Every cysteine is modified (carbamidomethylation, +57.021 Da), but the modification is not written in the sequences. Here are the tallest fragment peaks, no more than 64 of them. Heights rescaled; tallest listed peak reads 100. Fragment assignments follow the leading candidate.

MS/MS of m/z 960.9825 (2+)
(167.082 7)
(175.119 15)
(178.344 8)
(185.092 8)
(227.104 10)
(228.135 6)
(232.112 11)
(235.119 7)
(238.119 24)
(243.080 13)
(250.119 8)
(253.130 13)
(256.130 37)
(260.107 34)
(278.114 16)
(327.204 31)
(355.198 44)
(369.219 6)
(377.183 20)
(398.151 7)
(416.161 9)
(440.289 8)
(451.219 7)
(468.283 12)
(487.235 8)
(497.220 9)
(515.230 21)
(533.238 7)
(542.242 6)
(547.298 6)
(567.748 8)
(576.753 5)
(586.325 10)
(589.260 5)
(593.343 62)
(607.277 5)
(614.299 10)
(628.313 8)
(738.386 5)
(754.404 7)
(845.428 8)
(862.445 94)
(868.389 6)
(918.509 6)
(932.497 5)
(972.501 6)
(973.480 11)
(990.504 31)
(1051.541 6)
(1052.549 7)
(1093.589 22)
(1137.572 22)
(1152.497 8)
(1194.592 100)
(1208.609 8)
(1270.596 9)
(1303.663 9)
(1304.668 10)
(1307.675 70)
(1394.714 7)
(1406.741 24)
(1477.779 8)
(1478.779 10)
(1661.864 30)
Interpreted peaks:
m/z 1194.59: y11
m/z 862.45: y8
m/z 1307.68: y12
m/z 593.34: y5
m/z 355.20: internal-PSAV
m/z 256.13: internal-PSA
m/z 260.11: b2
m/z 990.50: y9
m/z 1661.86: y16
m/z 1406.74: y13
m/z 238.12: internal-PSA-H2O
m/z 1137.57: y10
m/z 515.23: b5
m/z 175.12: y1
m/z 468.28: internal-PSAVL
m/z 973.48: y9-NH3
m/z 232.11: a2
m/z 614.30: b6
m/z 1478.78: y14 iso1
m/z 497.22: b5-H2O
m/z 416.16: internal-CPSA
m/z 1477.78: y14
m/z 185.09: internal-PS
m/z 845.43: y8-NH3
m/z 487.24: y9-NH3^2+
m/z 167.08: internal-PS-H2O
m/z 972.50: y9-H2O
m/z 589.26: internal-PGDAFT
Best candidate: VCPSAVLGFQPGDAFTVR
How sure: secure
Could also be: none
Explained intensity: 69% | Backbone bonds with an ion: 10 of 17 | Residues the ladder does not order: V1-C2, P3-S4, P11-D13, A14-V17

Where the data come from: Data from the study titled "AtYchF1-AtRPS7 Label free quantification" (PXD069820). Organism: Arabidopsis thaliana. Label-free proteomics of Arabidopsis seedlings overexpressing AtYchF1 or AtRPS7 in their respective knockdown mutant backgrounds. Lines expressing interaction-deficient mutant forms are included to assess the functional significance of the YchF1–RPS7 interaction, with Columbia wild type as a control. Conditions of this sample: material: whole seedlings; time: 11 days old. Digestion protease: trypsin. MS instrument: Orbitrap Fusion Lumos | fragmentation: HCD.